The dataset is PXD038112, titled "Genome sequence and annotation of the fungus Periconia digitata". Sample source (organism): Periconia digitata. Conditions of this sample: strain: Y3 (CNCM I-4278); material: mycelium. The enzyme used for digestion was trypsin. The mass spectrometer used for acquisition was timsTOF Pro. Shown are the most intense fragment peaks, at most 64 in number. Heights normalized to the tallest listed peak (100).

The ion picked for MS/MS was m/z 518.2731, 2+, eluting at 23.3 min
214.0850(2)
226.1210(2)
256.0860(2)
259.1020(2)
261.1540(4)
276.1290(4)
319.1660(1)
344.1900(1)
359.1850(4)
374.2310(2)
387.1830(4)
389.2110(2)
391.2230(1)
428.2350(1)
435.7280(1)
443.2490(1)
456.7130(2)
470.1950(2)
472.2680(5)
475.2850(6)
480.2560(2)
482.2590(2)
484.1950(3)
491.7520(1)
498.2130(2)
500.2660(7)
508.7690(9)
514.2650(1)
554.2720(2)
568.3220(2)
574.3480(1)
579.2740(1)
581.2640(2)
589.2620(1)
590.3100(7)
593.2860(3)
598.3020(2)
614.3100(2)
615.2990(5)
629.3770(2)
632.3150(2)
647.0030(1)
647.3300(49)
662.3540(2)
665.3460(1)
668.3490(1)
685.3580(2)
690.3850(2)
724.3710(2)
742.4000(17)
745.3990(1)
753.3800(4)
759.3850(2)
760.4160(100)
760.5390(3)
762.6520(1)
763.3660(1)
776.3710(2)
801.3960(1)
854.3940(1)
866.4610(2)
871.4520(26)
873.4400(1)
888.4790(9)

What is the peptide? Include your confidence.
  FQLGDTLNK, firm

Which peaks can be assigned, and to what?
[(261.1540, "y(2)"), (475.2850, "y(4)"), (590.3100, "y(5)"), (647.3300, "y(6)"), (760.4160, "y(7)"), (888.4790, "y(8)"), (276.1290, "b(2)"), (389.2110, "b(3)"), (742.4000, "y(7)-H2O"), (871.4520, "y(8)-NH3"), (435.7280, "y(8)-H2O²⁺"), (259.1020, "b(2)-NH3"), (387.1830, "int(LGDT)")]

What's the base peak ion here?
m/z 760.4160, ion y(7), the last 7 residues (LGDTLNK), charge 1+.